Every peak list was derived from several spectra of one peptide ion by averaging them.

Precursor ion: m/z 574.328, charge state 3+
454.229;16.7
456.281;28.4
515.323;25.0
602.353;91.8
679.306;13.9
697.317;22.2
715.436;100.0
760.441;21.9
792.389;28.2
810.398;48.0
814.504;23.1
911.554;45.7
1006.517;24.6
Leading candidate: SNSALHSIPVLSNLLR [0.90]
Mods: none
Calculated monoisotopic mass: 1719.9632 Da
Explained intensity: 100%
Bonds covered: 7 of 15
Ion assignments: 454.229: b_9++; 456.281: y_8++; 515.323: y_4; 602.353: y_5; 679.306: b_7-H2O; 697.317: b_7; 715.436: y_6; 760.441: y_14++; 792.389: b_8-H2O; 810.398: b_8; 814.504: y_7; 911.554: y_8; 1006.517: b_10

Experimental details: Sampled organism(s): Zea mays. Precursor fragmentation: CID.